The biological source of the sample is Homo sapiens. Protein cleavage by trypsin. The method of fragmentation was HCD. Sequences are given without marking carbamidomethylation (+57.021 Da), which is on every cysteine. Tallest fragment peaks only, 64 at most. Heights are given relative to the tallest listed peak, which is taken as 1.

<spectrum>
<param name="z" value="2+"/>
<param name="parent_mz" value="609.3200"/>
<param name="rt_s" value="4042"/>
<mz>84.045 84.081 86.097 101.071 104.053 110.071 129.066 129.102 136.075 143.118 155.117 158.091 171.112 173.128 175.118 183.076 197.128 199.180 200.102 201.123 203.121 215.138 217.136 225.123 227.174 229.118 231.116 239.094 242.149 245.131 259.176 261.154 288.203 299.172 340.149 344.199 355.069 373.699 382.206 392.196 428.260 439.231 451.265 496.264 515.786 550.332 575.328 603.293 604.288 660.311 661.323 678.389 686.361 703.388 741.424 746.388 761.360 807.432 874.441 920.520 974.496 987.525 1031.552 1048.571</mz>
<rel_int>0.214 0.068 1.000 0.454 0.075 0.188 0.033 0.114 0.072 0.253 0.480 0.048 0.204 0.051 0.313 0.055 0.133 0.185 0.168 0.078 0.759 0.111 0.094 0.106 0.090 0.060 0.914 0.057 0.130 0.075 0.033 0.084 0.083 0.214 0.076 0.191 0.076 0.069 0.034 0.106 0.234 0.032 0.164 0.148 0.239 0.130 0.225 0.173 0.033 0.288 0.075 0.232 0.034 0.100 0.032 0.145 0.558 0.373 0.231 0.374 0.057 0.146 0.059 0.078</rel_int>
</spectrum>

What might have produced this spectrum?
1) VMIITGPNMGGK (99%)

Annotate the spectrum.
261.15: y3
392.20: y4
603.29: y6
660.31: y7
761.36: y8
874.44: y9
987.53: y10
231.12: b2
344.20: b3
129.10: y1-18
203.12: a2
84.08: K-17 immonium
86.10: L/I immonium
104.05: M immonium